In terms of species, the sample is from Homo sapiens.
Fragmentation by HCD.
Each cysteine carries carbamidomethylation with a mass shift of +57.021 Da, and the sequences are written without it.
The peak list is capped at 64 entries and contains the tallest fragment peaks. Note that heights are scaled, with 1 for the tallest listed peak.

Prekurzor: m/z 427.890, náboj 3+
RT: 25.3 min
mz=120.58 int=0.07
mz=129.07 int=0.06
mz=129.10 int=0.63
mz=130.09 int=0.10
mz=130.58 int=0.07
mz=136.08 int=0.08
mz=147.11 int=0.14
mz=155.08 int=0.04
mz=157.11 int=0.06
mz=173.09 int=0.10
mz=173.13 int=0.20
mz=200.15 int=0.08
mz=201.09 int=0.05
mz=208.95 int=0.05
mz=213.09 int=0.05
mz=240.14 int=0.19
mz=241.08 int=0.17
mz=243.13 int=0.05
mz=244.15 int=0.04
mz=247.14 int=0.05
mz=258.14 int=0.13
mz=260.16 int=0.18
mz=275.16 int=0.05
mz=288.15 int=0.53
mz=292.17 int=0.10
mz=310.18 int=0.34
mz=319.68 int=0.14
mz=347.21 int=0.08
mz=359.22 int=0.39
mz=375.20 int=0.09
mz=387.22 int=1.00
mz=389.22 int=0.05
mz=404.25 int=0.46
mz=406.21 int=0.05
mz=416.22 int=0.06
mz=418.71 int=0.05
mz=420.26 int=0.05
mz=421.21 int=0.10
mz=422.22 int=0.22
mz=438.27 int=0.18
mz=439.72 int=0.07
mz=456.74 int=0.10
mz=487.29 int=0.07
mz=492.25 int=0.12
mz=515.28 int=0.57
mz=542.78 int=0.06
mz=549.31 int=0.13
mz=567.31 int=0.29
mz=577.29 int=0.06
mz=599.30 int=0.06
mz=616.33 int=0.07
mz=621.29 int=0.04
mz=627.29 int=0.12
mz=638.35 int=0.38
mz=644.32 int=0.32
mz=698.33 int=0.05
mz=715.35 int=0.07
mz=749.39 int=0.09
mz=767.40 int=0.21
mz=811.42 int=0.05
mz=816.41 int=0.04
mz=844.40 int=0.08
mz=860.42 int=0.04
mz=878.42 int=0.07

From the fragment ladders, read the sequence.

The precursor ion at m/z 427.890 carries charge 3+, so its neutral mass is 1280.648 Da.

y ladder, read from the C-terminal end, beginning with water plus a proton (19.018):
y1 147.11: +128.09 = K
y2 310.18: +163.07 = Y
y3 438.27: +128.09 = K
y4 567.31: +129.04 = E
y5 638.35: +71.04 = A
y6 767.40: +129.05 = E
Intact peptide (MH+) less the final y ion: 514.26 = residues not identified by this step

b series, read from the N-terminus, beginning at a proton (1.007):
b2 288.15: +287.14 = a gap (could be M + R, or T + W, in either order)
b3 387.22: +99.07 = V
b4 515.28: +128.06 = Q
b5 644.32: +129.04 = E
b6 715.35: +71.03 = A
b7 844.40: +129.05 = E
What is left from the last b ion to MH+ less water: 419.24 = residues not identified by this step

Result: <287.14>VQEAEKYK, incomplete where a mass is shown.

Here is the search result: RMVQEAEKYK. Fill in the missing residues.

The gap of 287.14 is RM, calculated 287.142.
Calculated mass 1280.655 Da; observed 1280.648 Da.

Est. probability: 90%
Peaks accounted for:
b3 387.22
y1-H2O 129.10
b4 515.28
b2 288.15
a3 359.22
y5 638.35
y2 310.18
b5 644.32
y4 567.31
prec-NH3(3+) 422.22
y6 767.40
y3 438.27
a2 260.16
y1 147.11
y5(2+) 319.68
b4(2+) 258.14
y4-H2O 549.31
internal AEKY 492.25
b5-NH3 627.29
y1-NH3 130.09
y2-H2O 292.17
internal EKY 421.21
internal EA-CO 173.09
y6-H2O(2+) 375.20
y6-H2O 749.39
immonium Y 136.08
b7 844.40
y7-NH3 878.42
a5 616.33
b6 715.35
y7-NH3(2+) 439.72
y3-H2O 420.26
y4-H2O(2+) 275.16
b6-NH3 698.33
internal EA 201.09
a7 816.41